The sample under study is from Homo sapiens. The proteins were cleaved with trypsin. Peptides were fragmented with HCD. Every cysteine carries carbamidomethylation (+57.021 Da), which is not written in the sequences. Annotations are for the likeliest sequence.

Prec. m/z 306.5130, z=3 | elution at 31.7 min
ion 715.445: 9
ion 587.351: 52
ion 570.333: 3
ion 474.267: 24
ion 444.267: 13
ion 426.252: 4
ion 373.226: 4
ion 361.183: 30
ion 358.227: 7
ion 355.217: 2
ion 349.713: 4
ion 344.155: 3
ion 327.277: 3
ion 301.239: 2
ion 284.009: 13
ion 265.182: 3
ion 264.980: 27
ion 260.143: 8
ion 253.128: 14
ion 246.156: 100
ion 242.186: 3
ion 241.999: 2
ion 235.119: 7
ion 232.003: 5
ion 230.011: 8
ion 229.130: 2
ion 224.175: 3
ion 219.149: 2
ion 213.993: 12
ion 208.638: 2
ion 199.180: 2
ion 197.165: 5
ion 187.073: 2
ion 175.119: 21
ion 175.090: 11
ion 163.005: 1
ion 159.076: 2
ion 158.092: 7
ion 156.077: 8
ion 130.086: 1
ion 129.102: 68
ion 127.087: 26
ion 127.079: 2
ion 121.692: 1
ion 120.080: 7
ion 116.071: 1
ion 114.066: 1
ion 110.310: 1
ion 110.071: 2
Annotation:
  175.119 y1
  246.156 y2
  361.183 y3
  474.267 y4
  587.351 y5
  715.445 y6
  358.227 y6++
  444.267 b4
  158.092 y1-NH3
  229.130 y2-NH3
  344.155 y3-NH3
  349.713 y6-NH3++
  426.252 b4-H2O
  175.090 a2
  159.076 internal DA-CO
  187.073 internal DA
  242.186 internal KL
  260.143 internal MK
  373.226 internal MKL
Proposed peptide: AMKLLDAR (0.99)
PTMs: none
Formula: C39H72N12O11S
Theoretical neutral mass: 916.5164 Da
Matched intensity: 57%
Bonds covered: 6 of 7
From protein: C-C motif chemokine 25 (CCL25, O15444)
Residues: 86-93
Taxon: Homo sapiens
Order taken from the database: A1-M2